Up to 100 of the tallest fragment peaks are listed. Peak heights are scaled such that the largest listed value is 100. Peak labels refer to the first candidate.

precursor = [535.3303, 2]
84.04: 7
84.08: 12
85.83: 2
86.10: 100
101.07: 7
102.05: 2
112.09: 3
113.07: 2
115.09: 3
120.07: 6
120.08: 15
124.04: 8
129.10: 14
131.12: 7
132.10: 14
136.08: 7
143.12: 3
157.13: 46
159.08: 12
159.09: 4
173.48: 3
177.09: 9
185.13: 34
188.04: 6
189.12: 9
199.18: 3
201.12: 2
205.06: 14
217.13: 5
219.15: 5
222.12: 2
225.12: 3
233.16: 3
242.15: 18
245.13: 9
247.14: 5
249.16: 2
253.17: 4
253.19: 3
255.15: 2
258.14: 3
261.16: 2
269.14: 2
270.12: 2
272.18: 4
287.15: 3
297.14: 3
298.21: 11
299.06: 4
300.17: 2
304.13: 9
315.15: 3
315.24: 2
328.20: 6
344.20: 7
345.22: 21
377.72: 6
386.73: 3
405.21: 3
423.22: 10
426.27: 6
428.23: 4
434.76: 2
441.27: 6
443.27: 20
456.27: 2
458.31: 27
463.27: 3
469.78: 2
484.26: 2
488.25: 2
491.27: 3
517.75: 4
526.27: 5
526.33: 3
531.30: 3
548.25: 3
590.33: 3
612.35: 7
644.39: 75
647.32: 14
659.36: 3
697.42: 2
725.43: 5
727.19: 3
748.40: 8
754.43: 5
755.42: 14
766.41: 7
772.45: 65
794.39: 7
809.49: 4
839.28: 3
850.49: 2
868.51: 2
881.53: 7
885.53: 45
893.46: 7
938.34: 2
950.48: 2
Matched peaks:
ion	m/z
immonium Q-NH3	84.04
immonium L/I	86.10
immonium Q	101.07
immonium R-NH3	112.09
y1	132.10
a2	157.13
immonium W	159.09
b2	185.13
y2	189.12
internal LQ	242.15
internal WI-CO	272.18
internal QW-CO	287.15
b3	298.21
internal WI	300.17
internal QW	315.15
y3-NH3	328.20
y3	345.22
y6 2+	386.73
b4	426.27
internal LQW	428.23
y7-NH3 2+	434.76
b7 2+	441.27
y7 2+	443.27
internal WIR	456.27
y4	458.31
b8 2+	469.78
precursor-H2O 2+	526.33
b5	612.35
y5	644.39
b6	725.43
y6-NH3	755.42
y6	772.45
y7-NH3	868.51
b7	881.53
y7	885.53
First choice: ALLQWIRGL
Confidence in the match: confident
Alternatives: none
Elemental formula: C51H84N14O11
Theoretical neutral mass: 1068.6444 Da
Mass error: +1.5 ppm
Bond coverage: 7 of 8
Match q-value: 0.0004
Organism: Homo sapiens
Observed mass: 1068.646 Da

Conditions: Sample species: Homo sapiens. Sample details: run type: fraction series; strain: SK-N-MC expressing HLA-A*02:01; material: cells; health: Ewing sarcoma; treatment: interferon gamma; dose: 100 IU/mL; time: 24 h; extract: HLA class I peptides (bb7.2 immunoprecipitation); fraction: 8. The workflow contained no protease digestion step. Which instrument and fragmentation? Orbitrap Fusion and HCD.